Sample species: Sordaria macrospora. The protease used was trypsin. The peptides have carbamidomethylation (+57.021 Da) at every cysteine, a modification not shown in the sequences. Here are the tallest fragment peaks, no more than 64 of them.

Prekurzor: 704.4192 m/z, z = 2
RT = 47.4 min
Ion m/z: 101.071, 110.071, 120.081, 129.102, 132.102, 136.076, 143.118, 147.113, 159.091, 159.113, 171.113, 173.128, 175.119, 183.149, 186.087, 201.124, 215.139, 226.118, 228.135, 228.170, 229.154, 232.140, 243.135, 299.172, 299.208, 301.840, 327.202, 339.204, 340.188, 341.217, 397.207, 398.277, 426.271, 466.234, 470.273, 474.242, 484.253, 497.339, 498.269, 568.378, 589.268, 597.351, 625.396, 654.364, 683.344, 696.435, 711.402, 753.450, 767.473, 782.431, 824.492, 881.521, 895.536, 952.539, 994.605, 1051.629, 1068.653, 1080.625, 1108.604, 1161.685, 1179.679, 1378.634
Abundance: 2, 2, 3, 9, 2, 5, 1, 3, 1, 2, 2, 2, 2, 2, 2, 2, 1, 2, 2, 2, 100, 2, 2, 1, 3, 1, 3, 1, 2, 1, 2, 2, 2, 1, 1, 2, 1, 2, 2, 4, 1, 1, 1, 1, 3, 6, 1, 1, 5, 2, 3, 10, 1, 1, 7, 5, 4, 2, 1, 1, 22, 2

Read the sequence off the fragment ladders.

Neutral mass 1406.824 Da (precursor m/z 704.4192, 2+).

b ladder as read from the N-terminus, with a proton (1.007) as the base:
b2 228.170: +227.163 = possibly K + V
b3 299.208: +71.038 = A
b4 398.277: +99.069 = V
b5 497.339: +99.062 = V
b6 568.378: +71.039 = A
b7 625.396: +57.018 = G
b8 696.435: +71.039 = A
b9 767.473: +71.038 = A
b10 824.492: +57.019 = G
b11 881.521: +57.029 = G
b12 994.605: +113.084 = L/I
b13 1051.629: +57.024 = G
b14 1179.679: +128.050 = Q
Last b ion to whole peptide (MH+, less water): 210.14 = possibly L/I + P

From these steps alone: (227.163 Da)AVVAGAAGGLGQ(210.14 Da). I and L are not distinguished.

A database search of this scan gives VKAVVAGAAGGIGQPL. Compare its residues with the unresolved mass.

VK accounts for the 227.163 gap (calc. 227.163).
PL accounts for the 210.14 gap (calc. 210.137).
Peptide mass: 1406.825 Da (calculated).

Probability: 0.99
Peak assignments: 229.15 [y2]; 1179.68 [b14]; 881.52 [b11]; 994.61 [b12]; 696.44 [b8]; 1051.63 [b13]; 767.47 [b9]; 568.38 [b6]; 327.20 [int VVAG]; 824.49 [b10]; 299.21 [b3]; 171.11 [int AV]; 497.34 [b5]; 186.09 [int GQ]; 101.07 [Imm-Q]; 132.10 [y1]; 228.14 [int VAG]; 398.28 [b4]; 397.21 [y4-NH3]; 226.12 [int QP]; 228.17 [b2]; 340.19 [y3-NH3]; 1161.69 [b14-H2O]; 143.12 [int AV-CO]; 339.20 [y3-H2O]; 625.40 [b7]; 341.22 [int AVVA]; 299.17 [int IGQ]